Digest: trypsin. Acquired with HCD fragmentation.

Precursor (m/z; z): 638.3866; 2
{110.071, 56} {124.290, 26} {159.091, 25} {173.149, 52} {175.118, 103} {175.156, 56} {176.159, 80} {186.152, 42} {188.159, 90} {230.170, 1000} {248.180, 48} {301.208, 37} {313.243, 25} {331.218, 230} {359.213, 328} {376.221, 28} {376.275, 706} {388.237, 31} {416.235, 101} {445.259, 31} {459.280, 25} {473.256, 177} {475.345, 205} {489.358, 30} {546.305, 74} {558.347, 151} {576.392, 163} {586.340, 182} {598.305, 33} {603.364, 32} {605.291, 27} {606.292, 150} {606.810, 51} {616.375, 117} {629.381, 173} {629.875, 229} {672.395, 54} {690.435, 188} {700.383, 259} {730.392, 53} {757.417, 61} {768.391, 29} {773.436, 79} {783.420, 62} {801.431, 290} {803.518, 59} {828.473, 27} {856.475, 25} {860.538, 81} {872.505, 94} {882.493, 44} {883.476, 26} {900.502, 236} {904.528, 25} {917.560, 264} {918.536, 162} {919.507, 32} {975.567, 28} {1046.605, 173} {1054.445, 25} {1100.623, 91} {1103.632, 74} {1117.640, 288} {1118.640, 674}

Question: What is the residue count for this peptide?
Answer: Number of residues: 8.

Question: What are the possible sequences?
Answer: [+229.1629]-EGGLNTVK[+229.1629]
Estimated confidence: 0.99

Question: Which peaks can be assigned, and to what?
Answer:
230.170	tag ion
376.275	y1
359.213	b1
801.431	b6
917.560	y7
700.383	b5
900.502	b7
331.218	a1
629.875	precursor-NH3++
475.345	y2
690.435	y4
586.340	b4
473.256	b3
629.381	precursor-H2O++
576.392	y3
558.347	a4
416.235	b2
872.505	a7
860.538	y6
773.436	a6
783.420	b6-H2O
803.518	y5
882.493	b7-H2O
445.259	a3
388.237	a2
883.476	b7-NH3
459.280	y7++